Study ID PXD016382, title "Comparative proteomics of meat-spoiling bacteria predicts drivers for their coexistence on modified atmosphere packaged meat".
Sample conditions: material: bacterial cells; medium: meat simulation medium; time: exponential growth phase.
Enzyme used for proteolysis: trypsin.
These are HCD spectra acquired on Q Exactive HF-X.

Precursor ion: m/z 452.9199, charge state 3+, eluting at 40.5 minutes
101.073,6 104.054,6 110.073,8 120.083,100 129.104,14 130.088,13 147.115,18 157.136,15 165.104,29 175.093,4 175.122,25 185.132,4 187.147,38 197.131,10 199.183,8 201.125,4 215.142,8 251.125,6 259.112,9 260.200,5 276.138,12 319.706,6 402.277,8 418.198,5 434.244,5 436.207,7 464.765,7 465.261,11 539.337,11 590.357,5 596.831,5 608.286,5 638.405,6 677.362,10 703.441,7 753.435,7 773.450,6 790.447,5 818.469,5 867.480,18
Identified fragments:
* 147.12 = y1 +K
* 260.20 = y2 +I
* 402.28 = y4 +AA
* 539.34 = y5 +H
* 638.41 = y6 +V
* 319.71 = y6^2
* 753.44 = y7 +D
* 867.48 = y8 +N
* 434.24 = y8^2
* 276.14 = b2 +FQ
* 129.10 = y1-H2O
* 130.09 = y1-NH3
* 596.83 = y11-NH3^2
* 259.11 = b2-NH3
* 157.14 = internal-AI-CO
* 185.13 = internal-AI
* 187.15 = internal-TL-CO
* 197.13 = internal-TL-H2O
* 215.14 = internal-TL
* 101.07 = immonium Q
* 110.07 = immonium H
* 120.08 = immonium F
Proposed sequence: FQTLNDVHAAIK (confidence 0.99)
Mods: none
Calculated mass: 1355.7197 Da
Precursor mass error: +13.3 ppm
Backbone bonds with an ion: 8 of 11
Precursor neutral mass: 1355.738 Da
Order taken from the database: F1-Q2, T3-L4